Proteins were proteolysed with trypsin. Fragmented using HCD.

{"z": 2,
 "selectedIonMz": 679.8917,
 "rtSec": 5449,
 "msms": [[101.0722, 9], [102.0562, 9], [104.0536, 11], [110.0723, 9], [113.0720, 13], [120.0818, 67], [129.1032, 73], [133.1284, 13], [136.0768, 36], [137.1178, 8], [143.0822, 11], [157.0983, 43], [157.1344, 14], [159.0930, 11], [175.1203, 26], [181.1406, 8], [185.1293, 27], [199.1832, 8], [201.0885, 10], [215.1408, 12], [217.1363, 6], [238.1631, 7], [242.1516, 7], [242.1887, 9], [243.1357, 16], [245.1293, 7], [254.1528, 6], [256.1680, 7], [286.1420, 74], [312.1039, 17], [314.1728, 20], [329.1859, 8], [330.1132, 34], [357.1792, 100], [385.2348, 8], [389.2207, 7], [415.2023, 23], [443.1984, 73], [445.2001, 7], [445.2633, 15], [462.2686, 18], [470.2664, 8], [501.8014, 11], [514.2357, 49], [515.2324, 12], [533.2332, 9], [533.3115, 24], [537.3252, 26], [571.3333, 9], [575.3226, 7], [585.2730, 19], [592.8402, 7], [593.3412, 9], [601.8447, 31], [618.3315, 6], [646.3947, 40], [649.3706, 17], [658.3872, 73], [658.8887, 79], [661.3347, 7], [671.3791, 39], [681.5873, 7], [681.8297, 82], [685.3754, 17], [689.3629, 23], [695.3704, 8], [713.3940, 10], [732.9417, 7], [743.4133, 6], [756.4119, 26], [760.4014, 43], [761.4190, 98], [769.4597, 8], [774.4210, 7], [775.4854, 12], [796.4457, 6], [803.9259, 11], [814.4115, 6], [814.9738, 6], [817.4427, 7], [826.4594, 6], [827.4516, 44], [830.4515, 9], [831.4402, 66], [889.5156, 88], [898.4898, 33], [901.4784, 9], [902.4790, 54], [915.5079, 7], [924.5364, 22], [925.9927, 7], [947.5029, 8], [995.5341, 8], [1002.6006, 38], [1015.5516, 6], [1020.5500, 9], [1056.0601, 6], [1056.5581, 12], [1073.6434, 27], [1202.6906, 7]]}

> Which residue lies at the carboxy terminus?
Arginine, symbol R.

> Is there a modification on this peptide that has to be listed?
Yes, namely carbamylation on the N-terminus.

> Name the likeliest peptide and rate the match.
[+43.0058]-LEALKDLASLSR
Match probability: 0.99

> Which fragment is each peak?
102.0562 imm(E)
129.1032 a1
157.0983 b1
175.1203 y1
245.1293 y2-NH3
286.1420 b2
314.1728 int. EAL
329.1859 a3
357.1792 b3
445.2633 y8 2+
462.2686 y4
470.2664 b4
501.8014 y9 2+
533.3115 y5
537.3252 y10 2+
592.8402 b11 2+
593.3412 y11-NH3 2+
601.8447 y11 2+
646.3947 y6
671.3791 p-NH3 2+
695.3704 b6-H2O
713.3940 b6
743.4133 y7-H2O
761.4190 y7
826.4594 b7
889.5156 y8
1002.6006 y9
1073.6434 y10
1202.6906 y11

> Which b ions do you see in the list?
b1, b2, b3, b4, b6, b7 and b11.